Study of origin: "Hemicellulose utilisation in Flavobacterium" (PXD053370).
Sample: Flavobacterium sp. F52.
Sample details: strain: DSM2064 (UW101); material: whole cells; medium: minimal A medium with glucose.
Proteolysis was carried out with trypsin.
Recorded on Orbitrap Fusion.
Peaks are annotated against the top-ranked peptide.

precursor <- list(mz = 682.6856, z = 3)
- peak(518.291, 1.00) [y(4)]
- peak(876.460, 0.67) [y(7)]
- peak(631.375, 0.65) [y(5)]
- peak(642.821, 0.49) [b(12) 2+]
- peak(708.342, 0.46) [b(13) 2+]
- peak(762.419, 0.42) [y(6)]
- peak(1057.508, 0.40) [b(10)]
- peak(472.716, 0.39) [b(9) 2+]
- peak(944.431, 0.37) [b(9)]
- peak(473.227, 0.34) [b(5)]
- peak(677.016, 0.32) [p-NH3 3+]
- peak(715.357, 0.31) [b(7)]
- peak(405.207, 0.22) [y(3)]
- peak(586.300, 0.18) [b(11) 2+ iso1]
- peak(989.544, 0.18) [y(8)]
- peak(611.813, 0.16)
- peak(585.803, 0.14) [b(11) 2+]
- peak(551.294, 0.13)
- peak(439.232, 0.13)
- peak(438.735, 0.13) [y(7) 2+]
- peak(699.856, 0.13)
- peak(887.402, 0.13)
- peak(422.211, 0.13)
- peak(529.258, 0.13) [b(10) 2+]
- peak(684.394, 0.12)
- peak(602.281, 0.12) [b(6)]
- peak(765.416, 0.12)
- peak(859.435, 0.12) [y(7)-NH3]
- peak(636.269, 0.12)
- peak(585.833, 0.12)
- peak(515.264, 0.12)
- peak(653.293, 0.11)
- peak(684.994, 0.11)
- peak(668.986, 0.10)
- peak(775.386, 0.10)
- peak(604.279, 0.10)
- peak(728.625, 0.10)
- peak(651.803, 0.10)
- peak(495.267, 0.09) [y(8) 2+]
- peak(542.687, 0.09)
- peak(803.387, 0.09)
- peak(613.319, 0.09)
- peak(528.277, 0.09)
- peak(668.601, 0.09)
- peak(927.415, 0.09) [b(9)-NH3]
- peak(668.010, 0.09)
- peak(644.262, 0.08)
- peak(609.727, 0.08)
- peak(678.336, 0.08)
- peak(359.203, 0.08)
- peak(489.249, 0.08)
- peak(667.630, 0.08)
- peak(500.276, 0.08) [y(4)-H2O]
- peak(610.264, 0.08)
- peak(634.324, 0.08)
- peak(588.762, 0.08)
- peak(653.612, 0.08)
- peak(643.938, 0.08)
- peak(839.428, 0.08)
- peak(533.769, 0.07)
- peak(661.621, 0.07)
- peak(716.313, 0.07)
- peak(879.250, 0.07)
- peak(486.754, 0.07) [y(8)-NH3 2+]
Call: KASGEEINDLLNMLLETR (99%)
Modified residues: none; Molecular formula: C86H148N24O31S; Precursor mass error: -5.5 ppm; Share of listed intensity explained: 65%; Bonds covered: 10 of 17; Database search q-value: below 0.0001